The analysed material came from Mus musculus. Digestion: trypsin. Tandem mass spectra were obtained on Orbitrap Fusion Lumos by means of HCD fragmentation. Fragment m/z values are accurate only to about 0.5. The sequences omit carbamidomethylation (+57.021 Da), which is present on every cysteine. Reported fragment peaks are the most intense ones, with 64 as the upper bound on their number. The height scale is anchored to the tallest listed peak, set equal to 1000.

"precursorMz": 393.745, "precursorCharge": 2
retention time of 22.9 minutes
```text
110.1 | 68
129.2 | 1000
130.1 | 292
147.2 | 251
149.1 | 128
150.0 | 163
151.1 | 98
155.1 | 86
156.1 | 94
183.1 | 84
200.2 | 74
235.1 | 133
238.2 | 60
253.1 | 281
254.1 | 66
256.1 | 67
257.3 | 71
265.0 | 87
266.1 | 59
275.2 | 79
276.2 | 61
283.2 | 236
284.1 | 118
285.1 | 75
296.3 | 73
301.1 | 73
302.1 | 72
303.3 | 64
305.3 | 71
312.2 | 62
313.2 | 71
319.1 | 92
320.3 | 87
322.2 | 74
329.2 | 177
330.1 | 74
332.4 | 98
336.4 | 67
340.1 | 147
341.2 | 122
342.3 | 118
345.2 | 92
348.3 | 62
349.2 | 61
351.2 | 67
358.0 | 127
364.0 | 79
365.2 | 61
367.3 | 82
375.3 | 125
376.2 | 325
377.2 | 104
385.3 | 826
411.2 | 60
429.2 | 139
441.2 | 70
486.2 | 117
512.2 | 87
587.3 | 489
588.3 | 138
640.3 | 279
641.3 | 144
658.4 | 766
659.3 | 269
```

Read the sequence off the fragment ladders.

Precursor m/z = 393.745, charge = 2+, neutral mass = 785.475 Da.

The y-ion series, read from the C-terminus, with a start of 19.018 (water plus a proton):
y1 147.2: +128.2 = K/Q
y2 275.2: +128.0 = K/Q
y4 429.2: +154.0 = a gap, perhaps G + P
y5 486.2: +57.0 = G
y6 587.3: +101.1 = T
y7 658.4: +71.1 = A
Delta (MH+ - last y): 128.1 = K/Q

b ions, from the N-terminus, starting at a proton (1.007):
b2 200.2: +199.2 = a gap, perhaps A + K/Q
b3 301.1: +100.9 = T
b ion 512.2: +211.1 = a gap, perhaps N + P
b ion 640.3: +128.1 = K/Q
Subtract the last b ion from the whole peptide (MH+, less water): 128.2 = K/Q

Together the steps give (K/Q)ATG(154.0 Da)(K/Q)(K/Q), with each open stretch written as its mass.

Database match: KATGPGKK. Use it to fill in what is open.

154.0 Da is PG, whose residues add up to 154.074.
Peptide mass: 785.476 Da (calculated).

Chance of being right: 0.99
Explained peaks:
147.2  y1+
275.2  y2+
429.2  y4+
486.2  y5+
587.3  y6+
658.4  y7+
200.2  b2+
301.1  b3+
512.2  b6+
640.3  b7+
411.2  y4-H2O+
183.1  b2-NH3+
283.2  b3-H2O+
340.1  b4-H2O+
129.2  y1-H2O+ or y2-H2O++
588.3  y6+ iso1
659.3  y7+ iso1